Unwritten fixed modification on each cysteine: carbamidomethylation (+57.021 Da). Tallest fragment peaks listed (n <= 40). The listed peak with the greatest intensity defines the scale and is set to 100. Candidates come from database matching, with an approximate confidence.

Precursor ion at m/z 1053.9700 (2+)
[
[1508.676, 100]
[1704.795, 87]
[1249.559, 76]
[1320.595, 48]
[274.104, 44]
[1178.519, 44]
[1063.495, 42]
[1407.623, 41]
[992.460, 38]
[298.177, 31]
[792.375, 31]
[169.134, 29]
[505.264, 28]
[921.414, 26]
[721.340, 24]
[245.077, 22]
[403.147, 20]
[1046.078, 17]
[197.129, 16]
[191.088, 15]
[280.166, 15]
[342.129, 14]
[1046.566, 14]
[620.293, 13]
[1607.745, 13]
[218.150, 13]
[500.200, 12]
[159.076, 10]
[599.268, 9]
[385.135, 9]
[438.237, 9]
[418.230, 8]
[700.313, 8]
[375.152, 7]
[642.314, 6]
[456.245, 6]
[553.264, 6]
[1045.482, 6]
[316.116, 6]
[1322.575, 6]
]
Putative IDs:
1. SADEPVTSAADAAEATDSAEAK (99%)
Bonds covered: 18 of 21; Protein match: Glucose-6-phosphate dehydrogenase subunit (SRIMR7_31465, A0ABY3Z8Q1); Protein's organism: Streptomyces rimosus; Observed mass: 2105.925 Da; Stretches of unproven order: S1-A2, A19-E20, A21-K22
What each peak is:
- 159.08: b2
- 169.13: int PV-CO
- 197.13: int PV
- 218.15: y2
- 245.08: int DE
- 274.10: b3
- 280.17: int PVT-H2O
- 298.18: int PVT
- 316.12: int ADE
- 342.13: int DEP
- 375.15: a4
- 385.14: b4-H2O
- 403.15: b4
- 418.23: y4
- 456.25: int PVTSA
- 500.20: b5
- 505.26: y5
- 599.27: b6
- 620.29: y6
- 700.31: b7
- 721.34: y7
- 792.38: y8
- 921.41: y9
- 992.46: y10
- 1045.48: y11-H2O
- 1063.50: y11
- 1178.52: y12
- 1249.56: y13
- 1320.60: y14
- 1407.62: y15
- 1508.68: y16
- 1607.75: y17
- 1704.80: y18

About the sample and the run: Material from Streptomyces rimosus subsp. rimosus was analysed. Experimental condition: material: cells. Enzymatic digestion was performed using trypsin. The instrument was Q Exactive HF. Peaks come from MaxQuant's processed lists, in which most multiply charged fragments are given as 1+.